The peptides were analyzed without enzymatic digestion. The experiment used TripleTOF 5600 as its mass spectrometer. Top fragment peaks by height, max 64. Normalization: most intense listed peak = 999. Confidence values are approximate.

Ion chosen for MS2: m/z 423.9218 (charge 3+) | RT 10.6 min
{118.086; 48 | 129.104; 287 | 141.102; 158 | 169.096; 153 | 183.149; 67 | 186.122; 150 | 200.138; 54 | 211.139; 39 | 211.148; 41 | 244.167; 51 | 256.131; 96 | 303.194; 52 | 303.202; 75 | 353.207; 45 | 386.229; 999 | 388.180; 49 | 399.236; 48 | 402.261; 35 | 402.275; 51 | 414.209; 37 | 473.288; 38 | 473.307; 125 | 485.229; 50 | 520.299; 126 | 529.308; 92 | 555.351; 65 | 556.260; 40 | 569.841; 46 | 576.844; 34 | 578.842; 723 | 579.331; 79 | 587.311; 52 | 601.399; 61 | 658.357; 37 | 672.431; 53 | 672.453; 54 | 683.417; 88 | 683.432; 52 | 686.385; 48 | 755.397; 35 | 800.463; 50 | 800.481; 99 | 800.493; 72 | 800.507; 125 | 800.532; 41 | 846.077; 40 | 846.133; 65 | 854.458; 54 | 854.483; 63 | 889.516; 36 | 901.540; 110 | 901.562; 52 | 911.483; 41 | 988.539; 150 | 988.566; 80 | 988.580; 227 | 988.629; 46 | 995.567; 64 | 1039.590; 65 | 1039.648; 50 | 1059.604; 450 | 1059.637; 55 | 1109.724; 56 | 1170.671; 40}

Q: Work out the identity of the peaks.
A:
118.086	y1
303.202	y3
402.275	y4
473.307	y5
601.399	y6
672.431	y7
800.493	y9
901.540	y10
988.580	y11
1059.604	y12
578.842	y13 2+
386.229	y13 3+
211.148	b2
399.236	b9 2+
576.844	b13 2+
569.841	y13-H2O 2+
183.149	a2
256.131	internal-PAS
485.229	internal-PASTGA

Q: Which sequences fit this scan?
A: IPASTGAAKAVGKV [0.99]